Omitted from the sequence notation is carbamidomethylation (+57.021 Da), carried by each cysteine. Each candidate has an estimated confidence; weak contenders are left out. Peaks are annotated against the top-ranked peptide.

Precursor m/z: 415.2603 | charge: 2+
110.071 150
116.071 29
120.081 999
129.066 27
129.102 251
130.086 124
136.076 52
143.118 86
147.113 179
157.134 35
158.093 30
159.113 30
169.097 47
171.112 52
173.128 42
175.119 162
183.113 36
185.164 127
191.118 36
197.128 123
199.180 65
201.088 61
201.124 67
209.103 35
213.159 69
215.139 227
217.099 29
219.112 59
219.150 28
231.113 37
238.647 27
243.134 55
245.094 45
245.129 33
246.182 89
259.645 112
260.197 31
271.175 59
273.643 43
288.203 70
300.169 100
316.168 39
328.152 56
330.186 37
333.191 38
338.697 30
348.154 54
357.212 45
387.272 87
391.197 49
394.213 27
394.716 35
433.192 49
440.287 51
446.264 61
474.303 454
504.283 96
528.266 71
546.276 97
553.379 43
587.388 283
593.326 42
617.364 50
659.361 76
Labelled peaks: 175.119 -> y1; 288.203 -> y2; 387.272 -> y3; 474.303 -> y4; 587.388 -> y5; 243.134 -> b2; 158.093 -> y1-NH3; 271.175 -> y2-NH3; 215.139 -> a2
Best hit: ELLSVLR [0.85]; alternatively ELLSVIR [0.15]
I/L variants: identical fragment masses.
Chemical formula: C37H68N10O11
Precursor mass error: -1.0 ppm
Explained intensity: 24%
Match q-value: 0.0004
Precursor neutral mass: 828.506 Da

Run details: In terms of species, the sample is from Mus musculus. The digestion used trypsin. Peptides were fragmented with HCD and the spectra were recorded on Orbitrap Exploris 480.